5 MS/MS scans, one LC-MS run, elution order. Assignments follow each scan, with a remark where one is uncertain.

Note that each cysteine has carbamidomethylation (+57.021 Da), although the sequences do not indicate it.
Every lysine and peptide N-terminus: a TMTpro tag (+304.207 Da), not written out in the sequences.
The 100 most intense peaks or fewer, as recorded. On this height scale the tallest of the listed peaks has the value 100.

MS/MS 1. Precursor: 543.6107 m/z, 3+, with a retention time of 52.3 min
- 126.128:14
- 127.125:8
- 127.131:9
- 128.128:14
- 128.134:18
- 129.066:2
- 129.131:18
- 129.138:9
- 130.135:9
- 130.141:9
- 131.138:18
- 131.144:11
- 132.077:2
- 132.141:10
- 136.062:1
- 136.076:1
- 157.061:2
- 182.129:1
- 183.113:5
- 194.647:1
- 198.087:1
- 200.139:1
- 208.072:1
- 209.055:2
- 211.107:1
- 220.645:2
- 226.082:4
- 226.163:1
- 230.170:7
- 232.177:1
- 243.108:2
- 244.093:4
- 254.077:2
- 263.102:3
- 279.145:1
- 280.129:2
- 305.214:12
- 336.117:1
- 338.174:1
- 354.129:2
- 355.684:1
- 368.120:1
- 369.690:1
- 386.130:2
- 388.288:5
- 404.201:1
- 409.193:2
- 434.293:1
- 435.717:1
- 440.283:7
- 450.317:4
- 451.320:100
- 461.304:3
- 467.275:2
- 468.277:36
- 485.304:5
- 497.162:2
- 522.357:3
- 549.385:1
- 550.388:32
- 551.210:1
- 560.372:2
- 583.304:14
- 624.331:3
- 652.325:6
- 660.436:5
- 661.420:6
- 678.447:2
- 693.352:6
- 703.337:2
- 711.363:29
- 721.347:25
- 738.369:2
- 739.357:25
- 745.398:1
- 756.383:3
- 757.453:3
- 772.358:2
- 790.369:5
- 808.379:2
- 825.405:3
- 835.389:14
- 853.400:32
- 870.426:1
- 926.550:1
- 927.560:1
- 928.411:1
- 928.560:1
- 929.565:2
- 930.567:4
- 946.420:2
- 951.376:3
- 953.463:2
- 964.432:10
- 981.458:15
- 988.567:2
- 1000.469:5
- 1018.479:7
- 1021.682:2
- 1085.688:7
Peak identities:
- 451.320: y1 +K
- 226.163: y1++
- 550.388: y2 +V
- 678.447: y3 +Q
- 468.277: b1 +Y
- 583.304: b2 +D
- 951.376: b5 +S(+79.97)SN
- 434.293: y1-NH3
- 660.436: y3-H2O
- 661.420: y3-NH3
- 652.325: b3-H3PO4
- 739.357: b4-H3PO4
- 853.400: b5-H3PO4
- 981.458: b6-H3PO4
- 440.283: a1
- 243.108: int. NQ
- 136.076: Y immonium
- 305.214: tag ion
- 126.128: tag reporter
- 127.125: tag reporter
- 127.131: tag reporter
- 128.128: tag reporter
- 128.134: tag reporter
- 129.131: tag reporter
- 129.138: tag reporter
- 130.135: tag reporter
- 130.141: tag reporter
- 131.138: tag reporter
- 131.144: tag reporter
- 132.141: tag reporter
Peptide candidates:
1) YDS(+79.97)SNQVK (prob. 0.80)
2) YDSS(+79.97)NQVK (prob. 0.20)
The fragments leave the site open.

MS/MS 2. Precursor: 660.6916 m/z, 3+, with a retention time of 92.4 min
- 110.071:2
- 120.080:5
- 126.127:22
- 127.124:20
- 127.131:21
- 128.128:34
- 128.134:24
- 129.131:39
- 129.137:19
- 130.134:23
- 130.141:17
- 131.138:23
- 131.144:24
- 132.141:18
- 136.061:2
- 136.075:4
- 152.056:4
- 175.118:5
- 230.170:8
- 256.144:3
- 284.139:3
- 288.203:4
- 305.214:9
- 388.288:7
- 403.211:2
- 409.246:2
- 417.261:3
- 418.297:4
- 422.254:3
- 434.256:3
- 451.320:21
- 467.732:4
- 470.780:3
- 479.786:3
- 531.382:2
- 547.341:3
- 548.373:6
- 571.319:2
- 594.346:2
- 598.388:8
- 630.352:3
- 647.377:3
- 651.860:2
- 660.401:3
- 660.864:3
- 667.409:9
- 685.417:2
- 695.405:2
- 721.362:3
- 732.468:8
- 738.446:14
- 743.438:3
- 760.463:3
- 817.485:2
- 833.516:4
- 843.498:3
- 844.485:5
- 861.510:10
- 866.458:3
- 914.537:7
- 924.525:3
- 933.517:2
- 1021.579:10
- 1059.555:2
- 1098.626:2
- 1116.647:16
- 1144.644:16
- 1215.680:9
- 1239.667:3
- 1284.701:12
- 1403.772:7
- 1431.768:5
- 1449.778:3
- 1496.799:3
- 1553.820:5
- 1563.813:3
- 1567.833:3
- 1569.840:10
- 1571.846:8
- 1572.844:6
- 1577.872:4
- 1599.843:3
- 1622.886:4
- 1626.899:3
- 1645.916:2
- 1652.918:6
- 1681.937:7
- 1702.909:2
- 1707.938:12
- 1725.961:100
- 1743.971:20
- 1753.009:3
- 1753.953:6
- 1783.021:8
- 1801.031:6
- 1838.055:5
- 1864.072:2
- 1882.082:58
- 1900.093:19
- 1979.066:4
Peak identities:
- 451.320: y1 +K
- 598.388: y2 +F
- 647.377: b3 +REG
- 760.463: b4 +I
- 861.510: b5 +T
- 479.786: b6++ +P
- 1144.644: b7 +W
- 1215.680: b8 +A
- 667.409: y3-H3PO4
- 738.446: y4-H3PO4
- 924.525: y5-H3PO4
- 1021.579: y6-H3PO4
- 630.352: b3-NH3
- 743.438: b4-NH3
- 843.498: b5-H2O
- 844.485: b5-NH3
- 422.254: b5-H2O++
- 470.780: b6-H2O++
- 1284.701: b9-H3PO4
- 1431.768: b10-H3PO4
- 732.468: a4
- 833.516: a5
- 1116.647: a7
- 120.080: F immonium
- 305.214: tag ion
- 126.127: tag reporter
- 127.124: tag reporter
- 127.131: tag reporter
- 128.128: tag reporter
- 128.134: tag reporter
- 129.131: tag reporter
- 129.137: tag reporter
- 130.134: tag reporter
- 130.141: tag reporter
- 131.138: tag reporter
- 131.144: tag reporter
- 132.141: tag reporter
Peptide candidates:
1) REGITPWAS(+79.97)FK (prob. 0.99)
Backbone bonds with an ion: 8 of 10
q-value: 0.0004

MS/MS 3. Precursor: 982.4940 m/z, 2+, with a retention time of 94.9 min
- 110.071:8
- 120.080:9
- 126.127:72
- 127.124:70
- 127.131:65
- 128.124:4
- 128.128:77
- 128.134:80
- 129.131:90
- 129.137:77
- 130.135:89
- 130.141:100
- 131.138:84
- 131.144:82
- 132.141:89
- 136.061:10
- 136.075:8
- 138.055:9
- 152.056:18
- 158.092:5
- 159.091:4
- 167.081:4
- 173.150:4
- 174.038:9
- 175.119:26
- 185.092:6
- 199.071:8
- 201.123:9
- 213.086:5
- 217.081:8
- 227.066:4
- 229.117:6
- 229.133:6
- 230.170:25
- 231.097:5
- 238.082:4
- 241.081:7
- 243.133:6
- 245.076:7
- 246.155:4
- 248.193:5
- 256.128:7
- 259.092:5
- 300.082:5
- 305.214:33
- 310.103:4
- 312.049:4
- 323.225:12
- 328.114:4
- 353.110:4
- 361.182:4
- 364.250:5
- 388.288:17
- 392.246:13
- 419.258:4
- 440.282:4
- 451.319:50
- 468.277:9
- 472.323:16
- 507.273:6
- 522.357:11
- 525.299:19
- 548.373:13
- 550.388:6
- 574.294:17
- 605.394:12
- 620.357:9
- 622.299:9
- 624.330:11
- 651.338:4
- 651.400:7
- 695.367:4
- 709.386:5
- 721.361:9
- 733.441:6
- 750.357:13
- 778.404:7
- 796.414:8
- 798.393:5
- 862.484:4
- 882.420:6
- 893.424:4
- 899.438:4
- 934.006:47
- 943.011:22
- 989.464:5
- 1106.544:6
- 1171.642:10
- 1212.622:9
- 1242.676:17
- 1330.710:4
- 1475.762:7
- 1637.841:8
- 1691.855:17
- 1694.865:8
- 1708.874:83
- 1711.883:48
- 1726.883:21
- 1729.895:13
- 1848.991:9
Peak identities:
- 175.119: y1 +R
- 246.155: y2 +A
- 472.323: y4 +LL
- 1171.642: y11
- 1242.676: y12 +A
- 392.246: b1 +S
- 158.092: y1-NH3
- 624.330: b3-H3PO4
- 695.367: b4-H3PO4
- 364.250: a1
- 136.075: Y immonium
- 305.214: tag ion
- 126.127: tag reporter
- 127.124: tag reporter
- 127.131: tag reporter
- 128.124: tag reporter
- 128.128: tag reporter
- 128.134: tag reporter
- 129.131: tag reporter
- 129.137: tag reporter
- 130.135: tag reporter
- 130.141: tag reporter
- 131.138: tag reporter
- 131.144: tag reporter
- 132.141: tag reporter
Peptide candidates:
1) SYS(+79.97)AGNASQLELLAR (prob. 0.90)
Backbone bonds with an ion: 6 of 14

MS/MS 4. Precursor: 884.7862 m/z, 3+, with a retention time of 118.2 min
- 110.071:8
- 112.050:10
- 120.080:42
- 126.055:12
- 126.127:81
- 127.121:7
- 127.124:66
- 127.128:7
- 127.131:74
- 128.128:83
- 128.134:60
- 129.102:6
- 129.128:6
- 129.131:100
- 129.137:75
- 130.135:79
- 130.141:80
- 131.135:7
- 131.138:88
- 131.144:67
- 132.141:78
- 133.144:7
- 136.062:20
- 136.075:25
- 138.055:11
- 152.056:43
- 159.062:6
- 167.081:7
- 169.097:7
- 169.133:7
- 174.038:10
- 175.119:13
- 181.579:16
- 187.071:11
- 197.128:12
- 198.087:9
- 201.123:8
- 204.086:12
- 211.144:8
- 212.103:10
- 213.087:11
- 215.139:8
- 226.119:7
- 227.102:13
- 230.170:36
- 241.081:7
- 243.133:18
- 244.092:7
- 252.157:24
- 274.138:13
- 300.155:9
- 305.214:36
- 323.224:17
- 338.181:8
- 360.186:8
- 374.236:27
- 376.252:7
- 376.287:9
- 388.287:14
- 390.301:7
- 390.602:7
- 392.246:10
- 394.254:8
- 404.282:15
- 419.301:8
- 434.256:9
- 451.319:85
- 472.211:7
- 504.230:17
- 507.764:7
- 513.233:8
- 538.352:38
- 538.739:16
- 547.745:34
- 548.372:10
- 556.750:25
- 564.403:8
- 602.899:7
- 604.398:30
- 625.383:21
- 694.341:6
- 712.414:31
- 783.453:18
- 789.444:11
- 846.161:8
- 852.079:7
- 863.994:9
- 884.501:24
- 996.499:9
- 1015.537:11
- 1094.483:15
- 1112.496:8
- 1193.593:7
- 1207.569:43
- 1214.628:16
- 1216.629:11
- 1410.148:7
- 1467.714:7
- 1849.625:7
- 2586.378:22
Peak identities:
- 451.319: y1 +K
- 538.352: y2 +S
- 625.383: y3 +S
- 712.414: y4 +S
- 783.453: y5 +A
- 1015.537: y7 +MT
- 472.211: b1 +S(+79.97)
- 1112.496: b8
- 1467.714: b11 +LLE
- 1094.483: b8-H2O
- 1207.569: b9-H2O
- 300.155: int. LEG
- 305.214: tag ion
- 126.127: tag reporter
- 127.121: tag reporter
- 127.124: tag reporter
- 127.128: tag reporter
- 127.131: tag reporter
- 128.128: tag reporter
- 128.134: tag reporter
- 129.128: tag reporter
- 129.131: tag reporter
- 129.137: tag reporter
- 130.135: tag reporter
- 130.141: tag reporter
- 131.135: tag reporter
- 131.138: tag reporter
- 131.144: tag reporter
- 132.141: tag reporter
- 133.144: tag reporter
Peptide candidates:
1) S(+79.97)PPSGSQSLLEGIMTASSSK (prob. 0.40)
2) SPPS(+79.97)GSQSLLEGIMTASSSK (prob. 0.25)
3) SPPSGS(+79.97)QSLLEGIMTASSSK (prob. 0.25)
The fragments leave the site open.

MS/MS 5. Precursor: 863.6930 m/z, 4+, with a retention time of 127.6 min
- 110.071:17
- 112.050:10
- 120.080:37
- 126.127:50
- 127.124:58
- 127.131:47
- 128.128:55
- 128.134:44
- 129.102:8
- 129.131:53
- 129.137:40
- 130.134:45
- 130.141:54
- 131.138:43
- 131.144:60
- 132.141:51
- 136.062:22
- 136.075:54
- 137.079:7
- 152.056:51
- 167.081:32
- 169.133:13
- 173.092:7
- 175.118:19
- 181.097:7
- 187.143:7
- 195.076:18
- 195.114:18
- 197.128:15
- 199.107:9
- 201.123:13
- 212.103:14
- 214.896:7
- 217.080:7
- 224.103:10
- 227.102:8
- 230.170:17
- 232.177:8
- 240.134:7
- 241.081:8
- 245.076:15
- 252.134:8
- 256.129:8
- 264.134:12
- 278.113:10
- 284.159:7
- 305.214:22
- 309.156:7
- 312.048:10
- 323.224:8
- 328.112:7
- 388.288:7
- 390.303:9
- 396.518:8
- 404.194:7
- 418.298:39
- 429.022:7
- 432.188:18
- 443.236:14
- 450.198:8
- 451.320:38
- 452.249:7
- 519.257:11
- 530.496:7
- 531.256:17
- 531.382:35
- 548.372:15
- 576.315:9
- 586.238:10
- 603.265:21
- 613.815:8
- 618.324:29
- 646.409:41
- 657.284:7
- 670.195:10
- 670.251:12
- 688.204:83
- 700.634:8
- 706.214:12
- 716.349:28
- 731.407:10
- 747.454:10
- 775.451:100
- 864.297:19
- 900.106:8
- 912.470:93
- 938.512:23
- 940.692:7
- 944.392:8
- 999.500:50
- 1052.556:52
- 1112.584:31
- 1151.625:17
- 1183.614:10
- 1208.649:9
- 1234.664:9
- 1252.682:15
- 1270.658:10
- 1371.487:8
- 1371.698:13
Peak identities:
- 175.118: y1 +R
- 443.236: y4 +GPN
- 603.265: y5 +C
- 716.349: y6 +L
- 912.470: y8 +PV
- 999.500: y9 +S
- 1112.584: y10 +L
- 1183.614: y11 +A
- 1270.658: y12 +S
- 1371.698: y13 +T
- 418.298: b1 +L
- 531.382: b2 +L
- 646.409: b3 +D
- 775.451: b4 +E
- 938.512: b5 +Y
- 1052.556: b6 +N
- 1151.625: b7 +V
- 1252.682: b8 +T
- 586.238: y5-NH3
- 1234.664: b8-H2O
- 390.303: a1
- 747.454: a4
- 169.133: int. PV-CO
- 181.097: int. TP-H2O
- 195.114: int. PP
- 197.128: int. PV
- 199.107: int. TP
- 201.123: int. VT
- 212.103: int. PN
- 217.080: int. DE-CO
- 245.076: int. DE
- 252.134: int. PPG
- 256.129: int. PGT
- 278.113: int. YN
- 284.159: int. SPV
- 452.249: int. PPGTV
- 136.075: Y immonium
- 305.214: tag ion
- 126.127: tag reporter
- 127.124: tag reporter
- 127.131: tag reporter
- 128.128: tag reporter
- 128.134: tag reporter
- 129.131: tag reporter
- 129.137: tag reporter
- 130.134: tag reporter
- 130.141: tag reporter
- 131.138: tag reporter
- 131.144: tag reporter
- 132.141: tag reporter
- 137.079: Y immonium isotope
Peptide candidates:
1) LLDEYNVTPS(+79.97)PPGTVLTSALSPVLCGPNR (prob. 0.85)
2) LLDEYNVTPSPPGT(+79.97)VLTSALSPVLCGPNR (prob. 0.10)
3) LLDEYNVT(+79.97)PSPPGTVLTSALSPVLCGPNR (prob. 0.05)
The fragments leave the site open.
Backbone bonds with an ion: 18 of 28
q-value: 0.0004

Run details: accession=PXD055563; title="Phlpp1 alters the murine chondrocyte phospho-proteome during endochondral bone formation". The analysed material came from Mus musculus. Experimental condition: material: chondrocytes; extract: phosphopeptide enriched (Fe-NTA); fraction: 07. Protease used: trypsin. Analysis was carried out on Orbitrap Fusion Lumos.